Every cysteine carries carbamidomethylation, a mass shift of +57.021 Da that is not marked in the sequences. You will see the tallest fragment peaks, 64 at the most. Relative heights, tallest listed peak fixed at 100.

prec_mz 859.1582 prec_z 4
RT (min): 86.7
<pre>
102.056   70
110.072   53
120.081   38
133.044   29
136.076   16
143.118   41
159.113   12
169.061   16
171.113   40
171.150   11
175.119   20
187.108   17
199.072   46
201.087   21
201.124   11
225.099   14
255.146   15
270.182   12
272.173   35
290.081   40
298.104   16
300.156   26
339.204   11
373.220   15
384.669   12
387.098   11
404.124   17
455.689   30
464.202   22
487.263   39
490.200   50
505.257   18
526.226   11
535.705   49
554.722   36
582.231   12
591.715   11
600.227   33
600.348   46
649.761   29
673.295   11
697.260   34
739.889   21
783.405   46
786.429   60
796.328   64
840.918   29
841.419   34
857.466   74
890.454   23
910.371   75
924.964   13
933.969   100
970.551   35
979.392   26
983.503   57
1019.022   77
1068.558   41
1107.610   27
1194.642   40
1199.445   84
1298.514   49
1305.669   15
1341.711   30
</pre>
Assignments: {"y16 2+": 933.969, "b10": 1199.445, "y18 2+": 1019.022, "b8": 910.371, "y7": 857.466, "Imm-E": 102.056, "b7": 796.328, "y6": 786.429, "y17 2+": 983.503, "Imm-H": 110.072, "b9 2+": 535.705, "b11": 1298.514, "y13 2+": 783.405, "y5": 600.348, "y19 2+": 1068.558, "internal VA-CO": 143.118, "y10": 1194.642, "internal VA": 171.113, "internal CE": 290.081, "y4": 487.263, "Imm-F": 120.081, "y8": 970.551, "y2": 272.173, "b6": 697.260, "y14 2+ 13C": 841.419, "b10 2+": 600.227, "y11": 1341.711, "b8 2+": 455.689, "y14 2+": 840.918, "Imm-C(cam)": 133.044, "b11 2+": 649.761, "y9": 1107.610, "y15 2+": 890.454, "y12 2+": 739.889, "y1": 175.119, "internal VS": 187.108, "internal NCE": 404.124, "b3": 298.104, "b2": 169.061, "y2-NH3": 255.146, "y3": 373.220, "internal SH": 225.099, "y16-H2O 2+": 924.964, "b5": 582.231, "internal VVA": 270.182, "internal VS-CO": 159.113, "b10-NH3 2+": 591.715}
Peptide call: AN[-17.0265]EFHDVNCEVVAVSVDSHFSHLAWINTPR 70%

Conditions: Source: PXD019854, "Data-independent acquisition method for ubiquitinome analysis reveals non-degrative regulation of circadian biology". Taxon: Homo sapiens. The study develops a data-independent acquisition workflow for antibody-enriched diGly (ubiquitin remnant) peptides and applies it to TNF signaling and the circadian ubiquitinome in human cell lines. Sample conditions: strain: U2OS; material: cells; treatment: MG132 (proteasome inhibitor); dose: 10 µM; time: 4 h; medium: DMEM with 10% fetal bovine serum; extract: diGly (K-ε-GG) antibody enrichment; fraction: pool P1. Proteins were cut into peptides with trypsin. Instrument: Q Exactive; fragmentation: HCD.